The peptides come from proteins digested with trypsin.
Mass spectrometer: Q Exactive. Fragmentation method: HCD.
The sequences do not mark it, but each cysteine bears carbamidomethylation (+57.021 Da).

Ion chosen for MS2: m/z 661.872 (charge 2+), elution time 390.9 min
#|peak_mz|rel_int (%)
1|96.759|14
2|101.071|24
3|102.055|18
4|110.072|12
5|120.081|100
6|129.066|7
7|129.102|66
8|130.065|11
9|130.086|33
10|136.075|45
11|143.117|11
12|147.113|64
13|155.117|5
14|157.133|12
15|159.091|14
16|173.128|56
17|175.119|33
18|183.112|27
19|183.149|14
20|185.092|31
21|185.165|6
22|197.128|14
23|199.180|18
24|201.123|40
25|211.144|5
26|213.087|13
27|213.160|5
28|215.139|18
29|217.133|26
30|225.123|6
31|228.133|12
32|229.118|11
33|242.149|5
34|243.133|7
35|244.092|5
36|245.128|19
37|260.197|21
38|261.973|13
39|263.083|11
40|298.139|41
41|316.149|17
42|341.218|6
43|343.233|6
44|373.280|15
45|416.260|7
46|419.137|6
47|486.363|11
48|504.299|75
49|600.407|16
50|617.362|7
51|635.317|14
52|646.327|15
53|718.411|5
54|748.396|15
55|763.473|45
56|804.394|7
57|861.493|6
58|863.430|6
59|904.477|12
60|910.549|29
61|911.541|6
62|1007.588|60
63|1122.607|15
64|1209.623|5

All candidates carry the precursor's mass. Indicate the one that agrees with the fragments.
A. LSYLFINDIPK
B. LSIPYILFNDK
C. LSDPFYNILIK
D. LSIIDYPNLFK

LSDPFYNILIK (C). Count the b and y ions that match: 3 for A, 3 for B, 12 for C and 3 for D.

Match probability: 99%
Ion assignments: imm. F at 120.081; y1-H2O at 129.102; y1-NH3 at 130.086; imm. Y at 136.075; y1 at 147.113; a2 at 173.128; b2-H2O at 183.112; internal-DP-CO at 185.092; b2 at 201.123; internal-DP at 213.087; internal-PF-CO at 217.133; internal-NI at 228.133; internal-PF at 245.128; y2 at 260.197; b3-H2O at 298.139; b3 at 316.149; internal-NIL at 341.218; y3 at 373.280; y4 at 486.363; y8++ at 504.299; y5 at 600.407; internal-PFYNI at 635.317; internal-PFYNIL at 748.396; y6 at 763.473; y7 at 910.549; y8 at 1007.588; y9 at 1122.607